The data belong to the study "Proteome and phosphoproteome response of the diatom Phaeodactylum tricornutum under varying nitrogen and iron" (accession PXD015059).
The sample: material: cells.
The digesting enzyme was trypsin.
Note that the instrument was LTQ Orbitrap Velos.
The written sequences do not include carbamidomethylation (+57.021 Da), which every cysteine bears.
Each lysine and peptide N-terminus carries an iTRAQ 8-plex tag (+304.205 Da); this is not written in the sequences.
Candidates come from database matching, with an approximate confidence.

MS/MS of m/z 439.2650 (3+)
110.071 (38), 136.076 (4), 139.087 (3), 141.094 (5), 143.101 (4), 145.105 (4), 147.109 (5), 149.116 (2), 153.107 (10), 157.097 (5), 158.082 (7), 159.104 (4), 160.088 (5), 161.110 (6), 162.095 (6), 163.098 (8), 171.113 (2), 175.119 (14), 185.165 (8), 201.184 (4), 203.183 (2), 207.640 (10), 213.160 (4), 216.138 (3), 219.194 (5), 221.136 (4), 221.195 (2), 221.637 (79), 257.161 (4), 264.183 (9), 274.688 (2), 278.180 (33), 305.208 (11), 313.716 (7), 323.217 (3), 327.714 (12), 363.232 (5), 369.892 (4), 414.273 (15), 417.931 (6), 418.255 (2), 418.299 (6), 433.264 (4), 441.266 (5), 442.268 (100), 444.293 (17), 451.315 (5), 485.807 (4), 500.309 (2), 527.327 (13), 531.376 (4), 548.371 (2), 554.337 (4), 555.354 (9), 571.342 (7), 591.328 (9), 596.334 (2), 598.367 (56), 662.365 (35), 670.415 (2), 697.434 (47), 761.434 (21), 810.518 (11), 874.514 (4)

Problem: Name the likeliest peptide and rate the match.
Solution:
1. HIVAM(+15.99)GLVR 0.99

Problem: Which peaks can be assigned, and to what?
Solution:
110.071	imm. H
171.113	internal VA
175.119	y1
185.165	internal IV-CO
213.160	internal IV
221.637	b1^2
257.161	y2-NH3
278.180	b2^2
327.714	b3^2
363.232	b4^2
414.273	a1
417.931	prec-CH4SO^3
433.264	prec-H2O^3
442.268	b1
444.293	y4
527.327	y5-CH4SO
555.354	b2
571.342	b8^2
591.328	y5
598.367	y6-CH4SO
662.365	y6
697.434	y7-CH4SO
761.434	y7
810.518	y8-CH4SO
874.514	y8

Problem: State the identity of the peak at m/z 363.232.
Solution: The ion b4^2 accounts for m/z 363.232: the first 4 residues (HIVA), charge 2+.